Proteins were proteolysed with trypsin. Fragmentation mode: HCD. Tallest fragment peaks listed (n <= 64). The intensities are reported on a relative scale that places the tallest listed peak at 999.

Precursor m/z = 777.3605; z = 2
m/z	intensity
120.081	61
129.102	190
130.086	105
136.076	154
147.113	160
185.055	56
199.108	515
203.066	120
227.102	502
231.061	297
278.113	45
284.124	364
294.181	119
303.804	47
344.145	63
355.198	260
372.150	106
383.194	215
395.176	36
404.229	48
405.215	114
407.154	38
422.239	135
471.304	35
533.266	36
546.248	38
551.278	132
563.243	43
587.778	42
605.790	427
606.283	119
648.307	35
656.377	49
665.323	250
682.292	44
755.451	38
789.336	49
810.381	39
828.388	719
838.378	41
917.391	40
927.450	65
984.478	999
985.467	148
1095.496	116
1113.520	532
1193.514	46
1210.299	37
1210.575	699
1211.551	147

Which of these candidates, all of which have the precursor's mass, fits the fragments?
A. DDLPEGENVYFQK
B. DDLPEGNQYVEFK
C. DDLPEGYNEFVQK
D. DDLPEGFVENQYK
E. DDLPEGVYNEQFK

E fits best. Matched b and y ions per candidate: 9 for A, 9 for B, 8 for C, 8 for D and 13 for E.

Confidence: near certain
Fragment assignments: 120.081 imm(F), 129.102 y1-H2O, 130.086 y1-NH3, 136.076 imm(Y), 147.113 y1, 199.108 internal PE-CO, 203.066 a2, 227.102 internal PE, 231.061 b2, 278.113 internal YN, 284.124 internal PEG, 294.181 y2, 344.145 b3, 372.150 internal NEQ, 383.194 internal PEGV, 404.229 y3-H2O, 405.215 y3-NH3, 407.154 internal YNE, 422.239 y3, 533.266 y4-H2O, 551.278 y4, 605.790 y10^2+, 665.323 y5, 810.381 y6-H2O, 828.388 y6, 927.450 y7, 984.478 y8, 1113.520 y9, 1210.575 y10